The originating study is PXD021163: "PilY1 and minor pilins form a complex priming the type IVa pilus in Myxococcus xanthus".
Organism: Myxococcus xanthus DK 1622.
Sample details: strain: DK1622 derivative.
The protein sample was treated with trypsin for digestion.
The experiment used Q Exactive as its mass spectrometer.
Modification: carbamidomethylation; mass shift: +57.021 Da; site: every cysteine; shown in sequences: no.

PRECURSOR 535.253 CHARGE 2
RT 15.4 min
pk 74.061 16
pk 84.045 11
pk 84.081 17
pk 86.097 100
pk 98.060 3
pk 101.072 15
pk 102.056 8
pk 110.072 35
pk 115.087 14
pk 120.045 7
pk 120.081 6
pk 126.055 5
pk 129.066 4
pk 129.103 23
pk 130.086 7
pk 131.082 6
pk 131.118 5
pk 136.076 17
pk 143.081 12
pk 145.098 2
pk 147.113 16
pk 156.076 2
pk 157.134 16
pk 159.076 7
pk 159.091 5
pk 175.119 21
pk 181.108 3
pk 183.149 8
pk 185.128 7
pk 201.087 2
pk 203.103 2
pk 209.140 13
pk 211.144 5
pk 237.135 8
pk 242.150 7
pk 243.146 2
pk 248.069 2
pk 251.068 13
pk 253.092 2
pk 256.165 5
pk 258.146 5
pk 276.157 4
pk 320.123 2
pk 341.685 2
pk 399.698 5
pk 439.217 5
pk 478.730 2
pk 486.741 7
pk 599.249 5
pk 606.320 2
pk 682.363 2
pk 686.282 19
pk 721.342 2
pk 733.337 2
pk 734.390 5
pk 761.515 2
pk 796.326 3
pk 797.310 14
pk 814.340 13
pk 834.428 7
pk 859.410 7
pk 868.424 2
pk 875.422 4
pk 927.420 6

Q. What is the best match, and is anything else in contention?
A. AAIQSCYEK, very strong

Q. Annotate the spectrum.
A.
ion	m/z
immonium E-H2O	84.045
immonium K-NH3	84.081
immonium L/I	86.097
immonium Q	101.072
immonium E	102.056
a_2	115.087
y_1-H2O	129.103
y_1-NH3	130.086
immonium Y	136.076
b_2	143.081
y_1	147.113
AI-CO internal	157.134
AI internal	185.128
IQ internal	242.150
SC internal	248.069
b_3	256.165
y_2-H2O	258.146
y_2	276.157
y_3	439.217
y_4	599.249
y_5	686.282
y_6-H2O	796.326
y_6-NH3	797.310
y_6	814.340
y_7	927.420

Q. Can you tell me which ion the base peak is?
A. You are looking at immonium L/I at m/z 86.097, which corresponds to the immonium ion of leucine or isoleucine.

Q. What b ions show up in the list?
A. b2 and b3.

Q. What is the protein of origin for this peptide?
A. TonB family protein (MXAN_1919, Q1DB10), residues 367 to 375.

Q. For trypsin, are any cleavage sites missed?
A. Zero.